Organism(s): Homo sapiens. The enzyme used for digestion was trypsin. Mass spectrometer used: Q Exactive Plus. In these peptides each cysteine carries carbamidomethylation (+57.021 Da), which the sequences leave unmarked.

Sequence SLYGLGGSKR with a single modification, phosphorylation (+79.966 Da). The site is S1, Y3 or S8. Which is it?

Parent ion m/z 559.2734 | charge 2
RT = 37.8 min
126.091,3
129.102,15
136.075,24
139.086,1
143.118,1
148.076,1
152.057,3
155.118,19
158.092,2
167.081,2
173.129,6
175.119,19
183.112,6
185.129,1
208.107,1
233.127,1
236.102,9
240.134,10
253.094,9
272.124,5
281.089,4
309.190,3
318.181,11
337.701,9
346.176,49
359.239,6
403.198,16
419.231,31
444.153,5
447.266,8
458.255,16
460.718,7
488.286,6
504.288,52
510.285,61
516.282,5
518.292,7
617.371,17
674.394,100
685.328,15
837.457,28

The assignment to S1 agrees with b2 at 281.089, y8++ at 419.231 and y8 at 837.457, while the assignment to Y3 does not. Take y8++ at 419.231, y5 at 504.288 and y7 at 674.394: this evidence fits S1 and not S8. Modified at S1: S[Phospho]LYGLGGSKR.

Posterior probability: 99%
Ions assigned:
136.08 Y immonium
158.09 y1-NH3
175.12 y1
183.11 b2-H3PO4
253.09 a2
281.09 b2
309.19 y6++
337.70 y7++
346.18 b3-H3PO4
403.20 b4-H3PO4
419.23 y8++
444.15 b3
447.27 y4
504.29 y5
510.29 parent-H3PO4++
516.28 b5-H3PO4
617.37 y6
674.39 y7
837.46 y8